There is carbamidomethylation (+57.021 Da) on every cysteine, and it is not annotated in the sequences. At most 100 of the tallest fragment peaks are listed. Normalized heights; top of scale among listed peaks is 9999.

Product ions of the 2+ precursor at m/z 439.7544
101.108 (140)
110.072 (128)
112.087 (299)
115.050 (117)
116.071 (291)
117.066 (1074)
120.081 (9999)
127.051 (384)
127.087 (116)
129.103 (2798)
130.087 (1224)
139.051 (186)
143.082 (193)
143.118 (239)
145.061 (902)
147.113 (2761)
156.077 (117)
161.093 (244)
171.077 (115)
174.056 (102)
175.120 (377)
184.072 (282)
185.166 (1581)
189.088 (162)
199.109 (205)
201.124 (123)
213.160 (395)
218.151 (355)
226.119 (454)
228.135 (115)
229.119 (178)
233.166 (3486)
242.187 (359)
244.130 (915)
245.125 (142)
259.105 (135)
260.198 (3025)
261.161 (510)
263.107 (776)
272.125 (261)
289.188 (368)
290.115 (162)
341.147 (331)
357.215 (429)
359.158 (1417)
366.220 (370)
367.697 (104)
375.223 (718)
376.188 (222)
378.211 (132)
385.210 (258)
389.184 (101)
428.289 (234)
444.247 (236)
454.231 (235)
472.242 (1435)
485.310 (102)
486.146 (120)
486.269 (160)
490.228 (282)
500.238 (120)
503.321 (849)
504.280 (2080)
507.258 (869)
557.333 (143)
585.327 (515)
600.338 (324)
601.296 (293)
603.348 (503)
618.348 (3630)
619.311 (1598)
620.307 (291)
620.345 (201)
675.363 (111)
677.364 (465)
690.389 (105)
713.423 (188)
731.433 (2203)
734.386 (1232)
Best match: FLDKDLK - very high
Modified residues: none
Intensity explained: 71%
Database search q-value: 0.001
From protein: Hepatocyte growth factor-like protein (Mst1, P26928)
Measured neutral mass: 877.494 Da
Labelled peaks: y(1) at 147.113, y(2) at 260.198, y(3) at 375.223, y(4) at 503.321, y(5) at 618.348, y(6) at 731.433, y(6)^2+ at 366.220, b(2) at 261.161, b(3) at 376.188, b(4) at 504.280, b(5) at 619.311, y(1)-H2O at 129.103, y(1)-NH3 at 130.087, y(2)-H2O at 242.187, y(3)-H2O at 357.215, y(4)-H2O at 485.310, y(5)-H2O at 600.338, y(6)-H2O at 713.423, b(4)-H2O at 486.269, b(4)-NH3^2+ at 244.130, b(5)-H2O at 601.296, a(2) at 233.166, LD-CO internal at 201.124, LD internal at 229.119, DKD internal at 359.158, LDKD internal at 472.242, imm(K) at 101.108, imm(F) at 120.081

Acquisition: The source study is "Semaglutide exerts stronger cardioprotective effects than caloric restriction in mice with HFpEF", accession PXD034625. The sample is from Mus musculus. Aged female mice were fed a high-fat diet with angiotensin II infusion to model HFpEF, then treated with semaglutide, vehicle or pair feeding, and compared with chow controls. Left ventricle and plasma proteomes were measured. Proteins from plasma digested with trypsin, peptides fractionated offline (Dionex Ultimate 3000), separated by Easy-nLC 1200 and measured on Orbitrap Exploris 480 or Q Exactive HF; DDA library runs, DIA for samples. Sample conditions: material: blood plasma. For digestion, trypsin was used. Frag. method: HCD.